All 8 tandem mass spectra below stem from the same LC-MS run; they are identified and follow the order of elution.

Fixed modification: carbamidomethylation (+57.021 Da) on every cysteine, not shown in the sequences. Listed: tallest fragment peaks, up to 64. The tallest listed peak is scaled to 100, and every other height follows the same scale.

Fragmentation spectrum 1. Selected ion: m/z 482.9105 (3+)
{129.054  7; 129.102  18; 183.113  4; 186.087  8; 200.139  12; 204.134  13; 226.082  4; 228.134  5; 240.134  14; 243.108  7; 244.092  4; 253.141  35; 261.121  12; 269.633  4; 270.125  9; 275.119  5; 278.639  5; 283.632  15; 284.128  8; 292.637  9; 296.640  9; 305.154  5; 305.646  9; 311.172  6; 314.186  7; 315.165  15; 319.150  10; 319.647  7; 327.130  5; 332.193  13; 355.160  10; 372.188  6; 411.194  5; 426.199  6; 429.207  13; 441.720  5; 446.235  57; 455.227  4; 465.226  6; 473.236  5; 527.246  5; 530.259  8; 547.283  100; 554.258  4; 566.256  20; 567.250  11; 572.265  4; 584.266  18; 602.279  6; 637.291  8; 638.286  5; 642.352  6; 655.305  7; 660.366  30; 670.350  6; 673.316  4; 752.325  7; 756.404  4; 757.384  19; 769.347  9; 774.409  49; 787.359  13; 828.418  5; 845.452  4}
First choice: EKDQTANLTNQGK (99%)
Molecular formula: C58H99N19O24
Peak identities: 204.134 -> y2, 332.193 -> y3, 446.235 -> y4, 547.283 -> y5, 660.366 -> y6, 774.409 -> y7, 845.452 -> y8, 602.279 -> b5, 673.316 -> b6, 787.359 -> b7, 129.102 -> y1-18, 315.165 -> y3-17, 429.207 -> y4-17, 530.259 -> y5-17, 642.352 -> y6-18, 756.404 -> y7-18, 757.384 -> y7-17, 828.418 -> y8-17, 240.134 -> b2-18, 355.160 -> b3-18, 584.266 -> b5-18, 292.637 -> b5-18^2, 655.305 -> b6-18, 769.347 -> b7-18, 441.720 -> b8-18^2, 186.087 -> AN internal, 200.139 -> NL-28 internal, 228.134 -> NL internal, 243.108 -> NQ internal, 244.092 -> DQ internal, 372.188 -> KDQ internal, 473.236 -> KDQT internal

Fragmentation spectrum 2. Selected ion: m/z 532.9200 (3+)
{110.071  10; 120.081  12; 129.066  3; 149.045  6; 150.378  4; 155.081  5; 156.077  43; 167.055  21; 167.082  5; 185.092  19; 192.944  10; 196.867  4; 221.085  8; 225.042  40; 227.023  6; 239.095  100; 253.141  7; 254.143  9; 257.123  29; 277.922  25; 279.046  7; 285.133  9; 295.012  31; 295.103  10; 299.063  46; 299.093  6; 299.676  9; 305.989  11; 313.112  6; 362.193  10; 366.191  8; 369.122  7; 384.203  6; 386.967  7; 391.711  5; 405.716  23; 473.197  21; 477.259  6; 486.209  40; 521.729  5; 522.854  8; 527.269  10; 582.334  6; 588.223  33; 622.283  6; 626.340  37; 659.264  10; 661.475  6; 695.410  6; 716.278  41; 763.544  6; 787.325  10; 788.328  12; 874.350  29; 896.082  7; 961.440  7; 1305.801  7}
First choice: NKHFVPSAGADSETH (99%)
Molecular formula: C68H101N21O24
Peak identities: 156.077 -> y1, 257.123 -> y2, 129.066 -> y2^2, 473.197 -> y4, 588.223 -> y5, 659.264 -> y6, 716.278 -> y7, 787.325 -> y8, 874.350 -> y9, 486.209 -> y10^2, 527.269 -> b4, 626.340 -> b5, 405.716 -> b7^2, 362.193 -> b3-18, 167.082 -> PS-18 internal, 185.092 -> PS internal, 285.133 -> HF internal, 384.203 -> HFV internal, 110.071 -> H immonium, 120.081 -> F immonium

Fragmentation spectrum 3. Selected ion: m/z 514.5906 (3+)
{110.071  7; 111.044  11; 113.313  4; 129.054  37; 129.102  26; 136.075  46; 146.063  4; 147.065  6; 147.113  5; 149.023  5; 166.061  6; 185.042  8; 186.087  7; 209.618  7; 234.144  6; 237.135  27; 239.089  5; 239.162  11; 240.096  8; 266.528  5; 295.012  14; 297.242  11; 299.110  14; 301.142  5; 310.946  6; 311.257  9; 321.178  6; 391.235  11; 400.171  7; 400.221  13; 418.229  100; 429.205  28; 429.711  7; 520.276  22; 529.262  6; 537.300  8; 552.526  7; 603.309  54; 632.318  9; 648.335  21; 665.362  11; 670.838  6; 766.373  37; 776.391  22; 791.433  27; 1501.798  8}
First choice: KYVEQQYGQPSSK (99%)
Molecular formula: C68H104N18O23
Peak identities: 147.113 -> y1, 234.144 -> y2, 321.178 -> y3, 418.229 -> y4, 209.618 -> y4^2, 603.309 -> y6, 766.373 -> y7, 391.235 -> b3, 520.276 -> b4, 648.335 -> b5, 776.391 -> b6, 129.102 -> y1-18, 400.221 -> y4-18, 529.262 -> y5-17, 186.087 -> GQ internal, 136.075 -> Y immonium

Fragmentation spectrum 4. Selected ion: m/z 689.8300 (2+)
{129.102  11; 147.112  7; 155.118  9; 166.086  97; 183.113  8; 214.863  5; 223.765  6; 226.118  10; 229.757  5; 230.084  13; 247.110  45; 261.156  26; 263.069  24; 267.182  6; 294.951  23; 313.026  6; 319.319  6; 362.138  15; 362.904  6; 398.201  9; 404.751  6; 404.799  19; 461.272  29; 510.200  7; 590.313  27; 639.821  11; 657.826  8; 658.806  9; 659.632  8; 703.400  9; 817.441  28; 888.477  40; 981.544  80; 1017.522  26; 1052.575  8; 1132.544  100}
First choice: VM(+15.99)DEANLESLNK (99%)
Molecular formula: C56H95N15O23S
Peak identities: 147.112 -> y1, 261.156 -> y2, 461.272 -> y4, 590.313 -> y5, 703.400 -> y6, 817.441 -> y7, 888.477 -> y8, 1017.522 -> y9, 1132.544 -> y10, 247.110 -> b2, 362.138 -> b3, 129.102 -> y1-18, 183.113 -> b2-64, 657.826 -> precursor-64^2, 263.069 -> M(+15.99)D internal

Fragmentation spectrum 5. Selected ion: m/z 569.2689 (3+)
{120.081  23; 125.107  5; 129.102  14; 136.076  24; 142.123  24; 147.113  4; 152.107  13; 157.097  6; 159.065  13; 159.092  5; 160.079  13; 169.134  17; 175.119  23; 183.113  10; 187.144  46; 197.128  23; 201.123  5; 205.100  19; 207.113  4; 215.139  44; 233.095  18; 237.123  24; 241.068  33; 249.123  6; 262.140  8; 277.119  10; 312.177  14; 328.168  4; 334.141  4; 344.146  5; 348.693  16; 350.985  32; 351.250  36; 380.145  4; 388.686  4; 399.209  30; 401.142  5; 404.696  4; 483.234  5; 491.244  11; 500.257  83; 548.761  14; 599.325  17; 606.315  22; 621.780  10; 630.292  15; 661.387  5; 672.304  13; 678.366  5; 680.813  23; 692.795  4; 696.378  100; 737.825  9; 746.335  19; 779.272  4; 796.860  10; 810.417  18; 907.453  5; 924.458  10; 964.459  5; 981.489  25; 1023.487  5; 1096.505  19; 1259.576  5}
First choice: LTMTYDGNNPVTSHR (99%)
Molecular formula: C71H112N22O25S
Peak identities: 175.119 -> y1, 312.177 -> y2, 399.209 -> y3, 500.257 -> y4, 599.325 -> y5, 696.378 -> y6, 348.693 -> y6^2, 810.417 -> y7, 924.458 -> y8, 981.489 -> y9, 491.244 -> y9^2, 1096.505 -> y10, 548.761 -> y10^2, 1259.576 -> y11, 630.292 -> y11^2, 680.813 -> y12^2, 746.335 -> y13^2, 796.860 -> y14^2, 215.139 -> b2, 483.234 -> y4-17, 678.366 -> y6-18, 964.459 -> y9-17, 621.780 -> y11-17^2, 672.304 -> y12-17^2, 737.825 -> y13-17^2, 197.128 -> b2-18, 328.168 -> b3-18, 187.144 -> a2, 183.113 -> VT-18 internal, 201.123 -> VT internal, 205.100 -> TM-28 internal, 233.095 -> TM internal, 334.141 -> TMT internal, 380.145 -> TYD internal, 401.142 -> DGNN internal, 136.076 -> Y immonium

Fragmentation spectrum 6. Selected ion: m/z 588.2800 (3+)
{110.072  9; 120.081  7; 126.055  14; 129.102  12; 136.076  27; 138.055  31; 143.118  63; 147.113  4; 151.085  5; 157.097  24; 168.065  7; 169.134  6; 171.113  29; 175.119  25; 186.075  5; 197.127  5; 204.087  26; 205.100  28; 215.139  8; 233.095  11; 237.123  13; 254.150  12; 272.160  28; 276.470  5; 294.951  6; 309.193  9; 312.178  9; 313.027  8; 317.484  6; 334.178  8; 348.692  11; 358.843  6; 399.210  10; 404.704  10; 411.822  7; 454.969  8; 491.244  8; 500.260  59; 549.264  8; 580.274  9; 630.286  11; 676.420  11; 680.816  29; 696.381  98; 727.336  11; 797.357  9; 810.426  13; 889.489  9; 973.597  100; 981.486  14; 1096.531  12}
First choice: GLTMTYDGNNPVTSHR (99%)
Molecular formula: C73H115N23O26S
Peak identities: 175.119 -> y1, 312.178 -> y2, 399.210 -> y3, 500.260 -> y4, 696.381 -> y6, 348.692 -> y6^2, 810.426 -> y7, 981.486 -> y9, 491.244 -> y9^2, 630.286 -> y11^2, 680.816 -> y12^2, 171.113 -> b2, 272.160 -> b3, 254.150 -> b3-18, 143.118 -> a2, 169.134 -> PV-28 internal, 197.127 -> PV internal, 205.100 -> TM-28 internal, 215.139 -> LT internal, 233.095 -> TM internal, 110.072 -> H immonium, 136.076 -> Y immonium

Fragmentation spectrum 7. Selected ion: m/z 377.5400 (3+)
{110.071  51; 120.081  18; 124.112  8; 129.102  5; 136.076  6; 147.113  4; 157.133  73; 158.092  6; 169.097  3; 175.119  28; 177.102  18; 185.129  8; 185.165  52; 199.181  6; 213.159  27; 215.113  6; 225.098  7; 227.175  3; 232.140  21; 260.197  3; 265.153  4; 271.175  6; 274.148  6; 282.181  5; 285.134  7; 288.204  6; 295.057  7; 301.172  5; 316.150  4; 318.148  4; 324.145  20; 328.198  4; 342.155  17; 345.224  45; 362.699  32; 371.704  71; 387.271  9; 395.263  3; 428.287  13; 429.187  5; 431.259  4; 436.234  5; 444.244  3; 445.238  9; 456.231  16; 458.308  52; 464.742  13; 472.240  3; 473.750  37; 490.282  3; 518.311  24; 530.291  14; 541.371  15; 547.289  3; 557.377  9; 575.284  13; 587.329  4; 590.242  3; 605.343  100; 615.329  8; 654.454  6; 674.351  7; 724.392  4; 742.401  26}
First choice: ALGFHSMVIR (90%)
Molecular formula: C51H83N15O12S
Peak identities: 175.119 -> y1, 288.204 -> y2, 387.271 -> y3, 518.311 -> y4, 605.343 -> y5, 742.401 -> y6, 371.704 -> y6^2, 445.238 -> y7^2, 473.750 -> y8^2, 530.291 -> y9^2, 185.129 -> b2, 158.092 -> y1-17, 271.175 -> y2-17, 587.329 -> y5-18, 724.392 -> y6-18, 362.699 -> y6-18^2, 436.234 -> y7-18^2, 464.742 -> y8-18^2, 157.133 -> a2, 185.165 -> VI-28 internal, 213.159 -> VI internal, 225.098 -> HS internal, 285.134 -> FH internal, 318.148 -> SMV internal, 342.155 -> GFH internal, 429.187 -> GFHS internal, 110.071 -> H immonium, 120.081 -> F immonium

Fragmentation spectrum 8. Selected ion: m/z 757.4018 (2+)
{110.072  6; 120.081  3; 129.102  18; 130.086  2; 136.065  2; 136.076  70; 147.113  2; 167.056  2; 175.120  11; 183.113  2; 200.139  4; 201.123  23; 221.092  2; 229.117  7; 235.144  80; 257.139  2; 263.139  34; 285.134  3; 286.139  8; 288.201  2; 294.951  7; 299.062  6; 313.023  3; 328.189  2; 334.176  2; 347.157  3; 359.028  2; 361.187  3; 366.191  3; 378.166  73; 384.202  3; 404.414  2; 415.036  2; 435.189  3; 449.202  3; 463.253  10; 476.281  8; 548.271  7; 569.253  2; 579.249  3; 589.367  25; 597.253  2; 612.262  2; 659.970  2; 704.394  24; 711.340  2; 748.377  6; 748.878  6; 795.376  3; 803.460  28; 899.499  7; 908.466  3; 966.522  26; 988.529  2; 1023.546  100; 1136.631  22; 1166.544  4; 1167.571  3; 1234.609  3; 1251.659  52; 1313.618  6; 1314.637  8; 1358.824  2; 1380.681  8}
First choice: YVDIGYVDLSTIR (99%)
Molecular formula: C69H108N16O22
Peak identities: 175.120 -> y1, 288.201 -> y2, 476.281 -> y4, 589.367 -> y5, 704.394 -> y6, 803.460 -> y7, 966.522 -> y8, 1023.546 -> y9, 1136.631 -> y10, 1251.659 -> y11, 263.139 -> b2, 378.166 -> b3, 548.271 -> b5, 711.340 -> b6, 235.144 -> a2, 748.878 -> precursor-17^2, 183.113 -> LS-18 internal, 201.123 -> LS internal, 221.092 -> GY internal, 229.117 -> DI internal, 286.139 -> DIG internal, 328.189 -> VDI internal, 334.176 -> IGY internal, 435.189 -> GYVD internal, 449.202 -> DIGY internal, 136.076 -> Y immonium

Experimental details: The sample analysed here came from Homo sapiens. Which fragmentation method? HCD.